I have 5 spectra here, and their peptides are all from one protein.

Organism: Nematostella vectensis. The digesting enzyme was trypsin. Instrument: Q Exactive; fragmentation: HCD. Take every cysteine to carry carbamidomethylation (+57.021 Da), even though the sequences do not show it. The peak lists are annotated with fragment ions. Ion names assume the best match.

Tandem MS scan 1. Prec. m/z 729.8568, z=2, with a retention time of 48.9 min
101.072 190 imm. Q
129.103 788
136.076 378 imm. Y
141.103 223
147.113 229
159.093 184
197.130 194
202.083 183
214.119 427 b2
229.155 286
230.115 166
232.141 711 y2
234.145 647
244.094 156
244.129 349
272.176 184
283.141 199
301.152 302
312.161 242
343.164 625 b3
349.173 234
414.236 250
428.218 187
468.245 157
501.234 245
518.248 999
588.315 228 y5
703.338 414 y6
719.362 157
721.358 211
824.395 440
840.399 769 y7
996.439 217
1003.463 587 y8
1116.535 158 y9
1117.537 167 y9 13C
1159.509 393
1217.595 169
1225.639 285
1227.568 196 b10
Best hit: VNELYHDLQDGR - very high

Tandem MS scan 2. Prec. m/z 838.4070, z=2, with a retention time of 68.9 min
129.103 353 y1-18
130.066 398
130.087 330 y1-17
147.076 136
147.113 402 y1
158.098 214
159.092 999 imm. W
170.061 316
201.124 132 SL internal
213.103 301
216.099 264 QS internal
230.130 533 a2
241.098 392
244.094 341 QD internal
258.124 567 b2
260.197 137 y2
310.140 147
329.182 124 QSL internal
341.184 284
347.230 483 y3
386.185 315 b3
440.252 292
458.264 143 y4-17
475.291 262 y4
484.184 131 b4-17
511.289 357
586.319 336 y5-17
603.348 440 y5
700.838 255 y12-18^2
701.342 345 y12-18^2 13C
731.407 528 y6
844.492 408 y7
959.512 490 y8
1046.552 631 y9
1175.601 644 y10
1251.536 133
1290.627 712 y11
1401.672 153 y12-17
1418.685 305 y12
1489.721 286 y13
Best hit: WAQDESDLQQQSLK - very high

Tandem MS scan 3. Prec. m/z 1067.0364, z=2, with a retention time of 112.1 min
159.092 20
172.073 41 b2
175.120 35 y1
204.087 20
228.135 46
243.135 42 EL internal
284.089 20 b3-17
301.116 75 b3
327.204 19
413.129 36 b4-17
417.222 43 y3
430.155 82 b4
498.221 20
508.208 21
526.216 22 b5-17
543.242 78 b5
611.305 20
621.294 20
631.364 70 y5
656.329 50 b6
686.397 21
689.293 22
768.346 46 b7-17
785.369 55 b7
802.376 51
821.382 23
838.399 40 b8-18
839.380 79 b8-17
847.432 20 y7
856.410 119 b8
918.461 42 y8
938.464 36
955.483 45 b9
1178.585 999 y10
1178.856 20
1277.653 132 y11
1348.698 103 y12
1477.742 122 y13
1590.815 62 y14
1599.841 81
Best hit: NGEELLEAVPYATDTIQNR - very high

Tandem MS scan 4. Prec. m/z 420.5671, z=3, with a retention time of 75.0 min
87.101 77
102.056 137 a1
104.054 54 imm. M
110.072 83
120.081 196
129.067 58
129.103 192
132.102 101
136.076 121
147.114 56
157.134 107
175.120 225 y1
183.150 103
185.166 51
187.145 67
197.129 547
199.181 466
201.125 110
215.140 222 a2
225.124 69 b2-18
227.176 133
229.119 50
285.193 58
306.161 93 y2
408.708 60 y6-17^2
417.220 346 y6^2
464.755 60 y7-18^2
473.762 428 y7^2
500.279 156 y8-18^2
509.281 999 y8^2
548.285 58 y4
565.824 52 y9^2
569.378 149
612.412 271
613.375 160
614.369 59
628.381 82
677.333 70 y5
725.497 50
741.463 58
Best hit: ELALREELMR - very high

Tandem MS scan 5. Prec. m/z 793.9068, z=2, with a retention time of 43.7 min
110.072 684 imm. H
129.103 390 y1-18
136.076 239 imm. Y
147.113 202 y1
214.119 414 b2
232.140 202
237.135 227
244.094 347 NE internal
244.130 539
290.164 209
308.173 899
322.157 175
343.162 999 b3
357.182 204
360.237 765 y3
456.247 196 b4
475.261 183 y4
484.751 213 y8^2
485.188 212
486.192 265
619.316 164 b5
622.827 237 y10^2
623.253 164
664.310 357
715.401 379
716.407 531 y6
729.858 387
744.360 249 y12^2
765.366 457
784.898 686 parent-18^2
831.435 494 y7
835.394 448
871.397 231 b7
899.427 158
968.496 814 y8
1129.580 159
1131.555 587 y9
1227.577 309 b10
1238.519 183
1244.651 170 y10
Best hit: VNELYHDLQDGRK - very high

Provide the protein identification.
Spectrin beta chain (NEMVEDRAFT_v1g165235, A7S1C0).